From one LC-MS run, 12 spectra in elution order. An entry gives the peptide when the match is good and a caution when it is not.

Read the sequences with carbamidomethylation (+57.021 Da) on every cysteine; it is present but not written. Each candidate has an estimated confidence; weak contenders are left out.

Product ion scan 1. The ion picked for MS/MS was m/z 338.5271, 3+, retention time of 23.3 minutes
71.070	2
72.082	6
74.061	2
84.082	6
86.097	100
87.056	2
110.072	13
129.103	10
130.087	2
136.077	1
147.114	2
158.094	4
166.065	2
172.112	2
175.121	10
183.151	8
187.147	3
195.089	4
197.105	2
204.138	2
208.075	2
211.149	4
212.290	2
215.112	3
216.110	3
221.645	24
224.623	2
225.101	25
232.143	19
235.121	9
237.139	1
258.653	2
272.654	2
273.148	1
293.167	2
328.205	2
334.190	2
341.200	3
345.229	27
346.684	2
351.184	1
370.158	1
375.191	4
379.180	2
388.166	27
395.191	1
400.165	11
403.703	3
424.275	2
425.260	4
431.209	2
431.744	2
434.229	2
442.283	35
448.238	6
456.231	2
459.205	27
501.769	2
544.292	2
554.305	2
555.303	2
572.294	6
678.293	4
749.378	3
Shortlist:
  SHYALPLGR: 0.99
Peak assignments:
mz,ion
86.10,imm. L/I
110.07,imm. H
136.08,imm. Y
158.09,y1-NH3+
175.12,y1+
197.11,a2+
221.65,y4++
225.10,b2+
232.14,y2+
328.21,y3-NH3+
345.23,y3+
370.16,b3-H2O+
388.17,b3+
424.28,y4-H2O+
425.26,y4-NH3+
431.21,a4+
442.28,y4+
459.21,b4+
544.29,a5+
572.29,b5+

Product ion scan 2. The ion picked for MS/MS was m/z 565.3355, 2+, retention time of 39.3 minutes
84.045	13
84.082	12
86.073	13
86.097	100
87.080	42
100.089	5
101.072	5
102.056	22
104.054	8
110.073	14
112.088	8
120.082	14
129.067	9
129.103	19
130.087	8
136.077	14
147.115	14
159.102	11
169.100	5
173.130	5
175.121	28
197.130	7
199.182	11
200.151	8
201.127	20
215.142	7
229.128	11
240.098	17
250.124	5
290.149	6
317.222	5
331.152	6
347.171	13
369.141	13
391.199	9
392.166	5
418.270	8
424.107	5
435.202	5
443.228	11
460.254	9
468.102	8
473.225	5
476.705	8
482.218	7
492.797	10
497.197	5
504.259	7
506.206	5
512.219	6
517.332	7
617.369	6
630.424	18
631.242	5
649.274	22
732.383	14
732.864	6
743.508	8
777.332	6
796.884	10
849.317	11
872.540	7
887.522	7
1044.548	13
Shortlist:
  EQEILVTGIK: 0.99
Peak assignments:
mz,ion
84.05,imm. E-H2O
84.08,imm. K-NH3
86.10,imm. L/I
101.07,imm. Q
102.06,a1+
129.10,y1-H2O+
130.09,y1-NH3+
147.12,y1+
240.10,b2-H2O+
317.22,y3+
369.14,b3-H2O+
418.27,y4+
517.33,y5+
630.42,y6+
743.51,y7+
872.54,y8+

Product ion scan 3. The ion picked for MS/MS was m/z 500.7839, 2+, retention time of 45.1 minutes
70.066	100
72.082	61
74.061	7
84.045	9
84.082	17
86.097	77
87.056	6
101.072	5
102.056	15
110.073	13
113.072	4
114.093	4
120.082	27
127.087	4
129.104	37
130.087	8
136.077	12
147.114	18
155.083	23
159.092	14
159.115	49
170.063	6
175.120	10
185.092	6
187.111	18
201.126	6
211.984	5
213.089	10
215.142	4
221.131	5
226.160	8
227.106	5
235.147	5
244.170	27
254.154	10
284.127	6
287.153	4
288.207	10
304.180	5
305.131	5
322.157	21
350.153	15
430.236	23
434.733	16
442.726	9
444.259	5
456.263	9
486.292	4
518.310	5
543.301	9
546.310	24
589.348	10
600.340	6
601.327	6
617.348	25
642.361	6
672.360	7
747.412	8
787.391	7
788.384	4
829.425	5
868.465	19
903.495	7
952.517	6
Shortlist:
  PGVFGLPGEK: 0.85
Peak assignments:
mz,ion
70.07,imm. P
72.08,imm. V
84.05,imm. E-H2O
84.08,imm. K-NH3
86.10,imm. L/I
102.06,imm. E
120.08,imm. F
127.09,a2+
129.10,y1-H2O+
130.09,y1-NH3+
147.11,y1+
155.08,b2+
226.16,a3+
254.15,b3+
284.13,int(PGE)
430.24,y4+
600.34,y6+
747.41,y7+
903.50,y9+

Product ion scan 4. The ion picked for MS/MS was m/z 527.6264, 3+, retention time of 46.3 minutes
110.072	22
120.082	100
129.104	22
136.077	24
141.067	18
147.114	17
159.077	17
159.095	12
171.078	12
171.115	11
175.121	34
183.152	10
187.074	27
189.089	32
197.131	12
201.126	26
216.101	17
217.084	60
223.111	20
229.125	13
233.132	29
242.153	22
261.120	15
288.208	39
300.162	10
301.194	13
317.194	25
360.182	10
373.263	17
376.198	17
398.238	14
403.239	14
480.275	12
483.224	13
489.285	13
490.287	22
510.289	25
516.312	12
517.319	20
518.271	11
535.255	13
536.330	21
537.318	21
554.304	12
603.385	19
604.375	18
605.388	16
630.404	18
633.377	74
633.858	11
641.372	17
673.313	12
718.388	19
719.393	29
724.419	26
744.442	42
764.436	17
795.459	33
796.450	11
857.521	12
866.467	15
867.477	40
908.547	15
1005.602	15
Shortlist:
  ESSQLQIAGLEHLR: 0.99
Peak assignments:
mz,ion
110.07,imm. H
175.12,y1+
189.09,a2+
217.08,b2+
242.15,int(IAG)
288.21,y2+
300.16,int(GLE)
398.24,y7++
510.29,y9-NH3++
554.30,y4+
673.31,b6+
724.42,y6+
795.46,y7+
908.55,y8+

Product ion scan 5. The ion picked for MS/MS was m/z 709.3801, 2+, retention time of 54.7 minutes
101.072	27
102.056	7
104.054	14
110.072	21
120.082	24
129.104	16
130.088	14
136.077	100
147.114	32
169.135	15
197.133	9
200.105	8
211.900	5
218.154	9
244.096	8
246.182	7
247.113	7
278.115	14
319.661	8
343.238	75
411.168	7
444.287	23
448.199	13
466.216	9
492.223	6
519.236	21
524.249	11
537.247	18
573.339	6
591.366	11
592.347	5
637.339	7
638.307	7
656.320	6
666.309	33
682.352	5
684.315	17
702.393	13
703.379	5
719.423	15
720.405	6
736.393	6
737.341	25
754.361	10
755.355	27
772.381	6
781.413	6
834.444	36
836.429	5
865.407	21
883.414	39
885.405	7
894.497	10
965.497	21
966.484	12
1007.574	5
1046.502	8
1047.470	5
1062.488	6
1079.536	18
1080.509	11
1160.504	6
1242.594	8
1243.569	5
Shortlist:
  DASHLLVFTTDAK: 0.85
Peak assignments:
mz,ion
110.07,imm. H
120.08,imm. F
129.10,y1-H2O+
130.09,y1-NH3+
147.11,y1+
218.15,y2+
411.17,b4+
524.25,b5+
637.34,b6+
682.35,y6+
736.39,b7+
781.41,y7+
894.50,y8+
1007.57,y9+

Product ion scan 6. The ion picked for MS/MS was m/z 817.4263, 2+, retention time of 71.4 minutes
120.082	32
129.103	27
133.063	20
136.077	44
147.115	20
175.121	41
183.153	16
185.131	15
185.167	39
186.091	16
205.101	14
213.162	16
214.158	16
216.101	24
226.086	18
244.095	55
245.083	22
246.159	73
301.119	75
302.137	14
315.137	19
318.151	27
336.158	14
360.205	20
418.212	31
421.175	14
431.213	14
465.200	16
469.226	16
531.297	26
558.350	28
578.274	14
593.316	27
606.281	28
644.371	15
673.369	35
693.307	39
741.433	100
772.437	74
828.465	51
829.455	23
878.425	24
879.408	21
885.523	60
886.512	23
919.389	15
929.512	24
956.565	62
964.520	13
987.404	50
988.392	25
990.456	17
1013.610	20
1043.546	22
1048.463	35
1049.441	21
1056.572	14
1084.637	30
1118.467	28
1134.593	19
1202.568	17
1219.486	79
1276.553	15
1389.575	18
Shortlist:
  FGTDEQAIVDVVANR: 0.99
Peak assignments:
mz,ion
120.08,imm. F
175.12,y1+
205.10,b2+
360.21,y3+
421.18,b4+
558.35,y5+
673.37,y6+
772.44,y7+
885.52,y8+
956.57,y9+
1084.64,y10+

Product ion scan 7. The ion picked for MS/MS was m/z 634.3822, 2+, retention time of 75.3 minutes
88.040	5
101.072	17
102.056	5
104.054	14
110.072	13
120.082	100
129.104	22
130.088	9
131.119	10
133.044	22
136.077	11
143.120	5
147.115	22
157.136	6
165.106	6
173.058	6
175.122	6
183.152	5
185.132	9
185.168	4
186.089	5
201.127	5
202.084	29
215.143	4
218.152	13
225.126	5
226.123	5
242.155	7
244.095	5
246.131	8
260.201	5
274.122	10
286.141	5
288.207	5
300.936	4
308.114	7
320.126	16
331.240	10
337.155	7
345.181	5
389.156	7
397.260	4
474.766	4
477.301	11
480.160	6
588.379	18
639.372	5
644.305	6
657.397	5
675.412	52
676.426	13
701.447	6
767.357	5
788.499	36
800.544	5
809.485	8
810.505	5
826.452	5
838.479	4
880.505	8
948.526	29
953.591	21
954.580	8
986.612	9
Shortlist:
  SNLPQLQNLIK: 0.65
Peak assignments:
mz,ion
101.07,imm. Q
129.10,y1-H2O+
130.09,y1-NH3+
147.12,y1+
202.08,b2+
260.20,y2+
477.30,y8++
953.59,y8+

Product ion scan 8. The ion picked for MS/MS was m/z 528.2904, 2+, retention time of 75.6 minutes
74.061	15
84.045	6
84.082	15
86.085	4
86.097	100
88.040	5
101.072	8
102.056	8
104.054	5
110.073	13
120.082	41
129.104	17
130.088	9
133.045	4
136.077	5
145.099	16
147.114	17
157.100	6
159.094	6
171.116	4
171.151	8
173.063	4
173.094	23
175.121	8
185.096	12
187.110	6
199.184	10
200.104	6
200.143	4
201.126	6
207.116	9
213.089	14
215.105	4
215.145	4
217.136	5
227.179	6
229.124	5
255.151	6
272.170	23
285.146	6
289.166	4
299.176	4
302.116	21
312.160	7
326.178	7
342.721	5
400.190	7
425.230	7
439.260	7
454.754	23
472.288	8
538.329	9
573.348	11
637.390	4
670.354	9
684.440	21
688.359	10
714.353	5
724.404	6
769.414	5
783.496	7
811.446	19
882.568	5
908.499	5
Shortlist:
  FPSSVLFMK: 0.85
Peak assignments:
mz,ion
84.08,imm. K-NH3
86.10,imm. L/I
104.05,imm. M
120.08,imm. F
129.10,y1-H2O+
130.09,y1-NH3+
147.11,y1+
217.14,a2+
425.23,y3+
454.75,y8++
811.45,y7+
908.50,y8+

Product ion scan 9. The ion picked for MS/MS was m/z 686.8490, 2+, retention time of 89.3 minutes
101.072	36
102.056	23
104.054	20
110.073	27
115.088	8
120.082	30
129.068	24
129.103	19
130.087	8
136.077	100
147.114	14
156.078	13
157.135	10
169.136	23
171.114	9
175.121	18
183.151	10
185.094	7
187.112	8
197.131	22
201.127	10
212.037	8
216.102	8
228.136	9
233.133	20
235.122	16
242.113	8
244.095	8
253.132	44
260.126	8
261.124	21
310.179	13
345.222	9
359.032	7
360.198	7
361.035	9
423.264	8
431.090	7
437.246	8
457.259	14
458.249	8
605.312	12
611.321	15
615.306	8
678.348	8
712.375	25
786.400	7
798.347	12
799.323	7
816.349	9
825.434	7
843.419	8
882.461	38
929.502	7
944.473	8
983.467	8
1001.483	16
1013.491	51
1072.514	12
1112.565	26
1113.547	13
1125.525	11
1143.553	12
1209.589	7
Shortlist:
  YPVMGFEFQVR: 0.99
Peak assignments:
mz,ion
101.07,imm. Q
102.06,imm. E
104.05,imm. M
120.08,imm. F
136.08,imm. Y
175.12,y1+
233.13,a2+
261.12,b2+
360.20,b3+
605.31,y10++
678.35,y5+
825.43,y6+
882.46,y7+
1013.49,y8+
1112.57,y9+
1209.59,y10+

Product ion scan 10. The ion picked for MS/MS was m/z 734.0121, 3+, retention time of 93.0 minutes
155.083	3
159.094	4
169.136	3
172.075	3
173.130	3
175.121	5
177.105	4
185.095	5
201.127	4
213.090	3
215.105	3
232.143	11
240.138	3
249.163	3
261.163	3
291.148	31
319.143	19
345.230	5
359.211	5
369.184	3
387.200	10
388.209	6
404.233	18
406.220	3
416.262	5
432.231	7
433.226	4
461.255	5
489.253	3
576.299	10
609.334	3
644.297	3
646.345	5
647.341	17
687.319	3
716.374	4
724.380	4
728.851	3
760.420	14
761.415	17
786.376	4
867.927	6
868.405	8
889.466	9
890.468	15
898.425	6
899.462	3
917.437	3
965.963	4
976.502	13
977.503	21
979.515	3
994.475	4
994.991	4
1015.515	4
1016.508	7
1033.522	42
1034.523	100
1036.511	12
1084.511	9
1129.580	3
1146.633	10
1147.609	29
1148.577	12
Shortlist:
  DPGPVYDCLVWHDGEVWR: 0.90
Peak assignments:
mz,ion
159.09,imm. W
175.12,y1+
185.10,a2+
213.09,b2+
646.35,y5+
728.85,y11++
898.43,y7+
917.44,y14++
965.96,y15++
994.48,y16++
1084.51,y8+

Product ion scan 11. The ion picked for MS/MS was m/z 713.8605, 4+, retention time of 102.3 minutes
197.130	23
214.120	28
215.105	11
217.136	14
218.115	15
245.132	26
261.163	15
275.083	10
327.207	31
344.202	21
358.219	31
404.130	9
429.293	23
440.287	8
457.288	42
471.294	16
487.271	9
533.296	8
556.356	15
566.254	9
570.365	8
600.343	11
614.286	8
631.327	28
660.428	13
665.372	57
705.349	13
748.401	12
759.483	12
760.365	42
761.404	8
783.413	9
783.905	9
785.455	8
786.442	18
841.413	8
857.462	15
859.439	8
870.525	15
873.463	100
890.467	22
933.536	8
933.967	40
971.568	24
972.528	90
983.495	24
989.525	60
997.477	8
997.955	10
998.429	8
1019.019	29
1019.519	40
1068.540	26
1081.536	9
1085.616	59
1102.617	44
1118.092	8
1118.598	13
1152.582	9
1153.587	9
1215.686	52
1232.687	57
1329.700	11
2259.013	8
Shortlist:
  DVNCEVVAVSVDSHFSHLAWINTPR: 0.90
Peak assignments:
mz,ion
215.11,b2+
487.27,y4+
600.34,y5+
783.41,y13++
857.46,y7+
890.47,y15++
933.97,y16++
983.50,y17++
1019.02,y18++
1019.52,y18++ isotope
1068.54,y19++
1118.09,y20++
1118.60,y20++ isotope

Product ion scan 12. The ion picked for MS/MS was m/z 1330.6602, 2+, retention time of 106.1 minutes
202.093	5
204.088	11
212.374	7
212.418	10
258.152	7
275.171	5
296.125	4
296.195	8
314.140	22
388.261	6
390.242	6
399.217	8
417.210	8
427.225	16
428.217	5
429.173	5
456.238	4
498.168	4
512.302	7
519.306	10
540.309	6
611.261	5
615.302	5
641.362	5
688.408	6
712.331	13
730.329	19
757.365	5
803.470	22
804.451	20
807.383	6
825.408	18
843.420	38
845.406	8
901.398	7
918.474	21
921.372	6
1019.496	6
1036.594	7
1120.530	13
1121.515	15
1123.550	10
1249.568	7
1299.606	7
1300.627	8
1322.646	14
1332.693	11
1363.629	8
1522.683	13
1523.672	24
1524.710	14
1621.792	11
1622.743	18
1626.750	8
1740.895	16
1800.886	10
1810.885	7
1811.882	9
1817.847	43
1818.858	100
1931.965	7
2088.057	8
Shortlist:
  LTSDPTDIPVVCLESDN(+0.98)GNIMIQK: 0.70
  LTSDPTDIPVVCLESDNGN(+0.98)IMIQK: 0.15
Positional isomers that this scan does not fully resolve.
Peak assignments under the best match:
mz,ion
275.17,y2+
296.20,int(PVV)
388.26,y3+
519.31,y4+
615.30,b6+
730.33,b7+
825.41,b8-H2O+
843.42,b8+
918.47,y8+
1120.53,y10+
1249.57,y11+
1522.68,y13+
1800.89,y16-NH3+
1817.85,y16+

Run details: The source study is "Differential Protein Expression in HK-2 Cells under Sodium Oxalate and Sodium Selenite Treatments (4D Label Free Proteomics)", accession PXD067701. The analysed material came from Homo sapiens. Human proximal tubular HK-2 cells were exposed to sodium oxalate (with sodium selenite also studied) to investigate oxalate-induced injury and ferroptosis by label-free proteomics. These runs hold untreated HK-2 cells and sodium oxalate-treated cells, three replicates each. Sample conditions: strain: HK-2; material: cells; treatment: sodium oxalate. Protease for the digest: trypsin. Instrument: Q Exactive (fragmentation by HCD).